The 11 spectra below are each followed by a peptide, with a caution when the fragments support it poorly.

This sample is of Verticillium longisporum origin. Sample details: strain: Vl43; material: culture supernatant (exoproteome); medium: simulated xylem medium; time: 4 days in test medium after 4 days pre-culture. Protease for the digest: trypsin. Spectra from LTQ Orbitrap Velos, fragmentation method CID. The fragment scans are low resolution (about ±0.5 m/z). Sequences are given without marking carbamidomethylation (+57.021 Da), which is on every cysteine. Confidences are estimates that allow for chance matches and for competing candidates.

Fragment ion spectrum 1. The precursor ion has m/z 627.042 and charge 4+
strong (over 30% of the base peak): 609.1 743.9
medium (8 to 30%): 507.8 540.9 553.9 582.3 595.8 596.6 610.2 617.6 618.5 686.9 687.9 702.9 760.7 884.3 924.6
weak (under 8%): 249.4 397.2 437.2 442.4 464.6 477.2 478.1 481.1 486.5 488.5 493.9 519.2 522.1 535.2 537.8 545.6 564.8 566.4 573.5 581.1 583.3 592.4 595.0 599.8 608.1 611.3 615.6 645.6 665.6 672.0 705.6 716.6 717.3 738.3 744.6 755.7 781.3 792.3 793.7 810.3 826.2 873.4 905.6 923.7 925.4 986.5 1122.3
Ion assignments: [(609.1, "y11++"), (686.9, "y13++ +GV"), (760.7, "y14++ +M(ox)"), (743.9, "y21+++"), (986.5, "b9"), (595.8, "b11++ +M(ox)G"), (716.6, "b14++ +VAA")]
Likeliest peptide: YIN(deam)GHSDVVM(ox)GVAAFNSDDLHAR [leaning]
Neutral mass: 2504.139 Da

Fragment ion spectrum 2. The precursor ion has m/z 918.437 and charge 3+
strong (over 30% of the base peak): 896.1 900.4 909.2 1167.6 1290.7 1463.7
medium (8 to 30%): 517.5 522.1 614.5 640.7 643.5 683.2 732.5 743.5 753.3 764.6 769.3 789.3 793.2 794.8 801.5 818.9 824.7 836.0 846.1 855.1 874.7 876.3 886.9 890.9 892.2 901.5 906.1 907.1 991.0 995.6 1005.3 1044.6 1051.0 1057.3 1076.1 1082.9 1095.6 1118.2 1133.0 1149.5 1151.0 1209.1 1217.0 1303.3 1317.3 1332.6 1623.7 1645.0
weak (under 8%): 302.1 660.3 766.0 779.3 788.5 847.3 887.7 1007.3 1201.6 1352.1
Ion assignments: [(824.7, "y19++"), (1133.0, "y25++"), (855.1, "b19++"), (890.9, "b20++ +A"), (900.4, "y9-NH3"), (846.1, "b19-H2O++"), (1149.5, "a12"), (901.5, "y9-NH3 13C")]
Likeliest peptide: DGSETSLQ(deam)SSLAGTGTGTGAGAGAGKDRSR [doubtful]
Neutral mass: 2752.289 Da

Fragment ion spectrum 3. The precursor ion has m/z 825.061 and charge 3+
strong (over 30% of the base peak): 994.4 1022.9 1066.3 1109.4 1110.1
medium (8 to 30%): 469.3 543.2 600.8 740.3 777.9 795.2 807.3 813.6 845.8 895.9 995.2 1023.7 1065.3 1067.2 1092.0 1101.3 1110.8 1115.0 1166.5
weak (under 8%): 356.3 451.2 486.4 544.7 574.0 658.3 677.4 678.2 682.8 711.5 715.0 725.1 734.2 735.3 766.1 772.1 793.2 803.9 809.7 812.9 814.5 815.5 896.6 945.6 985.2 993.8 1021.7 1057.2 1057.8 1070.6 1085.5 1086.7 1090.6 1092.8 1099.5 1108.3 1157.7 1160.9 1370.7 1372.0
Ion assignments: [(1085.5, "y10"), (543.2, "y10++"), (600.8, "y11++ +N(deam)"), (715.0, "y13++ +DI"), (795.2, "y14++ +C"), (845.8, "y15++ +T"), (895.9, "y16++ +T"), (945.6, "y17++ +V"), (994.4, "y18++ +P"), (1022.9, "y19++ +G"), (1066.3, "y20++ +S"), (1109.4, "y21++ +S"), (740.3, "y21+++"), (1166.5, "y22++ +L"), (777.9, "y22+++"), (1021.7, "b20++"), (1115.0, "b22++ +AN(deam)"), (469.3, "b6-H2O"), (1370.7, "b14-H2O")]
Likeliest peptide: AALSSGPVTTCDIN(deam)DRPLGDAN(deam)AR [fairly confident]
Calculated mass: 2472.1551 Da | Bond coverage: 14 of 23 | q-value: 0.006 | Neutral mass: 2472.161 Da

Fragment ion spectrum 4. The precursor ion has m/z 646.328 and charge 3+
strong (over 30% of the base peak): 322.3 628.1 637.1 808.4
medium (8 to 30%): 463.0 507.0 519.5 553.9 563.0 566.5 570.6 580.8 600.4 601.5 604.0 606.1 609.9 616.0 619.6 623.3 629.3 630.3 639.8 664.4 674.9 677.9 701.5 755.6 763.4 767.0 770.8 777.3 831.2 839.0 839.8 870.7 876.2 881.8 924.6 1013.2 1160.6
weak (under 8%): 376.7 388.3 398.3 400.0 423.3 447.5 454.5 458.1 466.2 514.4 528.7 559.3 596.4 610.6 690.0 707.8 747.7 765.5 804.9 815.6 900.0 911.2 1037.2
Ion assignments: [(322.3, "y2 +FR"), (664.4, "y5 +DNI"), (924.6, "y7 +FI"), (463.0, "y7++"), (519.5, "y8++ +L"), (388.3, "b3 +DE(me)E"), (1160.6, "b10"), (580.8, "b10++"), (637.1, "b11++ +I"), (808.4, "b14++ +DNI")]
Likeliest peptide: DE(me)EGQDVLLFIDNIFR [tentative] or DEE(me)GQDVLLFIDNIFR [doubtful] or DEEGQD(me)VLLFIDNIFR [doubtful] or D(me)EEGQDVLLFIDNIFR [doubtful]
The peaks do not settle the modification site.
Neutral mass: 1935.962 Da

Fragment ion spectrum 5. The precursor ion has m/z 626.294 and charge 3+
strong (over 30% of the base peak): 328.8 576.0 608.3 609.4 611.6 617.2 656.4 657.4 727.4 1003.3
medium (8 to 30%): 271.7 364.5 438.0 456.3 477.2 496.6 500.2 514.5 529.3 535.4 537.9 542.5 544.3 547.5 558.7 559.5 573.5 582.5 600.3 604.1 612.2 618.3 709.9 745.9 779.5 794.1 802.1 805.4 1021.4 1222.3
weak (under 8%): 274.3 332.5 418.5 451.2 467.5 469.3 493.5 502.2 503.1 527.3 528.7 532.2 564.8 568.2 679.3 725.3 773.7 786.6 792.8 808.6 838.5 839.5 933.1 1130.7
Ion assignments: [(438.0, "y7++"), (1021.4, "y8 +F"), (1003.3, "b9"), (838.5, "b8-H2O"), (839.5, "b8-NH3"), (493.5, "b9-H2O++"), (328.8, "y5++ or b6++"), (364.5, "y6++ or b7++"), (576.0, "y9++ or b10++"), (611.6, "b11++ or y10++"), (656.4, "y5 or b6"), (727.4, "y6 or b7")]
Likeliest peptide: TNDLVLAEFFAPWCGH [confident]
Calculated mass: 1875.8614 Da | Bond coverage: 2 of 15 | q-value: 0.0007 | Neutral mass: 1875.860 Da | Peptide ends: one end was not made by the enzyme

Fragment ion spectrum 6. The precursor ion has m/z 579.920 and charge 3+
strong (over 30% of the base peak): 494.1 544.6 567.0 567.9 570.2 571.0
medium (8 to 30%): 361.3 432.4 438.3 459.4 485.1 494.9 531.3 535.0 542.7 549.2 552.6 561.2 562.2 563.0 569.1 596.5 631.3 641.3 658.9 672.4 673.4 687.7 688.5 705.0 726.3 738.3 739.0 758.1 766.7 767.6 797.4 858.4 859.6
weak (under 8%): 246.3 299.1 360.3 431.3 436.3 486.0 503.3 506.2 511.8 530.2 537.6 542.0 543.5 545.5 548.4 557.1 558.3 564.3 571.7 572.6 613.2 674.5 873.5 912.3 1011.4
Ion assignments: no assignments
Likeliest peptide: unknown
Neutral mass: 1736.738 Da

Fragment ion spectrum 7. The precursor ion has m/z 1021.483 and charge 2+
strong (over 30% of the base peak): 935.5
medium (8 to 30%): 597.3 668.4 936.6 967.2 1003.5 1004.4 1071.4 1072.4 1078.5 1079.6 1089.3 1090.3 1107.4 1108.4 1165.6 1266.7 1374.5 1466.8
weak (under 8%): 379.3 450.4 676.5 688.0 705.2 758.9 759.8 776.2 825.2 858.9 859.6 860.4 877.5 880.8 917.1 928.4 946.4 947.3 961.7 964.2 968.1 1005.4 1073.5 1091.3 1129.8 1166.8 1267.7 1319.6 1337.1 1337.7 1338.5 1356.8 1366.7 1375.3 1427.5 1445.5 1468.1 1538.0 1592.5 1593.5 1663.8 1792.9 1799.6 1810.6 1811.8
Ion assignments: [(379.3, "y3 +FGR"), (450.4, "y4 +A"), (597.3, "y5 +F"), (668.4, "y6 +A"), (935.5, "y9 +PGL"), (1078.5, "y10 +E(me)"), (1165.6, "y11 +S"), (1266.7, "y12 +T"), (1337.7, "y13 +A"), (1466.8, "y14 +E"), (705.2, "b6"), (776.2, "b7 +A"), (877.5, "b8 +T"), (1107.4, "b10 +SE(me)"), (1374.5, "b13 +PGL"), (1445.5, "b14 +A"), (1663.8, "b16 +FA"), (1319.6, "y13-H2O"), (946.4, "b9-H2O"), (1356.8, "b13-H2O"), (1427.5, "b14-H2O"), (1792.9, "b17-H2O"), (936.6, "y9 13C"), (1079.6, "y10 13C"), (1108.4, "b10 13C"), (1267.7, "y12 13C"), (1338.5, "y13 13C"), (1375.3, "b13 13C")]
Likeliest peptide: NQDFAEATSE(me)PGLAFAFGR [fairly confident]
Calculated mass: 2040.9541 Da | Bond coverage: 10 of 18 | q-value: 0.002 | Neutral mass: 2040.951 Da

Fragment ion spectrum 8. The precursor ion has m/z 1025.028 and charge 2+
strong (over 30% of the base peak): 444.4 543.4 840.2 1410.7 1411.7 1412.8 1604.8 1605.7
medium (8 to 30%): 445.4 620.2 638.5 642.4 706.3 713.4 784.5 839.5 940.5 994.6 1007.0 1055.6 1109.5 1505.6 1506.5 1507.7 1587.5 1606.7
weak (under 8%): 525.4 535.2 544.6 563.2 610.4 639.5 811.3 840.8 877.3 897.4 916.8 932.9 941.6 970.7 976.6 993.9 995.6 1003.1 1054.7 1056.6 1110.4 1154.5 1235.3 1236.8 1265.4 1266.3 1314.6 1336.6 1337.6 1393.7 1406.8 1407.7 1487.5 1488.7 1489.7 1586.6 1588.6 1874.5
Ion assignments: [(444.4, "y4"), (543.4, "y5 +V"), (642.4, "y6 +V"), (713.4, "y7 +A"), (784.5, "y8 +A"), (940.5, "y10 +GV"), (1055.6, "y11 +N(deam)"), (1314.6, "y13 +CV"), (1411.7, "y14 +P"), (706.3, "y14++"), (840.2, "y17++ +GPI"), (897.4, "y18++ +D"), (932.9, "y19++ +A"), (638.5, "b7"), (994.6, "b10 +PCV"), (1109.5, "b11 +N(deam)"), (1336.6, "b14 +GVA"), (1605.7, "b17 +AVV"), (1393.7, "y14-H2O"), (1604.8, "y16-NH3"), (976.6, "b10-H2O"), (1488.7, "b16-H2O"), (610.4, "a7"), (445.4, "y4 13C"), (639.5, "b7 13C"), (941.6, "y10 13C"), (995.6, "b10 13C"), (1056.6, "y11 13C"), (1110.4, "b11 13C"), (1337.6, "b14 13C"), (1412.8, "y14 13C"), (1606.7, "b17 13C")]
Likeliest peptide: LAADGPIPCVN(deam)GVAAVVPGDR [confident]
Calculated mass: 2048.0361 Da | Bond coverage: 12 of 20 | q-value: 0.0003 | Neutral mass: 2048.041 Da

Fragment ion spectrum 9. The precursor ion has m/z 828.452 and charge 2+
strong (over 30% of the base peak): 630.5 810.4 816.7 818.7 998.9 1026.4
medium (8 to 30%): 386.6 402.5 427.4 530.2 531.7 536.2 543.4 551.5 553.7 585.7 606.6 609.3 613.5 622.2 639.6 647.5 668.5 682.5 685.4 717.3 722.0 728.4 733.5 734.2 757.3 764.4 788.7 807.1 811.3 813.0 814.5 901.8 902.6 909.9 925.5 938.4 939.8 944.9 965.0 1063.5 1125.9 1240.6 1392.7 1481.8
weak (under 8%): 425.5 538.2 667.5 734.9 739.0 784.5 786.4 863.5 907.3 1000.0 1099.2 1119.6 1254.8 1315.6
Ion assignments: [(630.5, "y6"), (717.3, "y7 +S"), (788.7, "y8 +A"), (901.8, "y9 +L"), (998.9, "y10 +P"), (728.4, "y15++"), (1026.4, "b11"), (1481.8, "b16"), (543.4, "y5 or b6"), (1000.0, "y10 13C")]
Likeliest peptide: SILGATN(deam)PLASSPGTIR [fairly confident]
Calculated mass: 1654.8890 Da | Bond coverage: 7 of 16 | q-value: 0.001 | Neutral mass: 1654.889 Da

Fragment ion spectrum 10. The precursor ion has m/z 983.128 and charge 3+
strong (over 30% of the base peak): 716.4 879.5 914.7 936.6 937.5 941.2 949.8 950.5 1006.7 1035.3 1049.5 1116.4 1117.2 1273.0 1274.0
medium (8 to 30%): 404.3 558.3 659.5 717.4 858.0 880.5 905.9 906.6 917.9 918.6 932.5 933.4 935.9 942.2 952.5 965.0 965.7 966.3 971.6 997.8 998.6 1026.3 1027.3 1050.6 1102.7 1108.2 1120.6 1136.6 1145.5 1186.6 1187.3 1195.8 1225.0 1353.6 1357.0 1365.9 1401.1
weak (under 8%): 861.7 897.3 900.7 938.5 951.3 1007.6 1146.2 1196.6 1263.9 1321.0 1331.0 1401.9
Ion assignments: [(558.3, "y6"), (659.5, "y7 +T"), (716.4, "y8 +G"), (879.5, "y9 +Y"), (936.6, "y10 +G"), (1049.5, "y11 +I"), (1120.6, "y12 +A"), (1273.0, "y26++"), (404.3, "b3 +N(deam)QC"), (858.0, "b16++"), (914.7, "b17++ +L"), (949.8, "b18++ +A"), (1006.7, "b19++ +I"), (1035.3, "b20++ +G"), (1116.4, "b21++ +Y"), (1195.8, "b23++ +GT"), (1365.9, "b27++"), (1401.1, "b28++ +A"), (1186.6, "b23-H2O++"), (1321.0, "b26-H2O++"), (717.4, "y8 13C"), (880.5, "y9 13C"), (937.5, "y10 13C"), (1050.6, "y11 13C")]
Likeliest peptide: N(deam)QCPPFAHSGGPYGENLAIGYGTPTAAAK [tentative] or NQ(deam)CPPFAHSGGPYGENLAIGYGTPTAAAK [doubtful] or NQCPPFAHSGGPYGEN(deam)LAIGYGTPTAAAK [doubtful]
The peaks do not settle the modification site.
Neutral mass: 2946.362 Da

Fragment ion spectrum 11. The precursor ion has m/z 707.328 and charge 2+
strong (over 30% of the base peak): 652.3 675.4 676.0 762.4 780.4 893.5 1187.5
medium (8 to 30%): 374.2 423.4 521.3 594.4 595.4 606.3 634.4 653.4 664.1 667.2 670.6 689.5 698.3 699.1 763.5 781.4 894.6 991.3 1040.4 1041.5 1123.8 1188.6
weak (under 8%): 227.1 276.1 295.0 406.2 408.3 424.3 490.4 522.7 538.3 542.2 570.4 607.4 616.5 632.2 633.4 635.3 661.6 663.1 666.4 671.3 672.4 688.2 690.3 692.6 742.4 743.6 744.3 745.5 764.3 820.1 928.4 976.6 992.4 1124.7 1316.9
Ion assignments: [(276.1, "y2 +TR"), (423.4, "y3 +F"), (538.3, "y4 +D"), (652.3, "y6 +GG"), (780.4, "y7 +Q"), (893.5, "y8 +L"), (1040.4, "y9 +M(ox)"), (1187.5, "y10 +F"), (594.4, "y10++"), (227.1, "b2 +PE"), (374.2, "b3 +F"), (521.3, "b4 +M(ox)"), (634.4, "b5 +L"), (762.4, "b6 +Q"), (406.2, "y3-NH3"), (606.3, "a5"), (698.3, "parent-H2O++"), (699.1, "parent-NH3++"), (424.3, "y3 13C"), (653.4, "y6 13C"), (781.4, "y7 13C"), (894.6, "y8 13C"), (1041.5, "y9 13C"), (1188.6, "y10 13C")]
Likeliest peptide: PEFM(ox)LQGGDFTR [confident]
Calculated mass: 1412.6395 Da | Bond coverage: 8 of 11 | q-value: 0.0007 | Neutral mass: 1412.641 Da | Peptide ends: one end was not made by the enzyme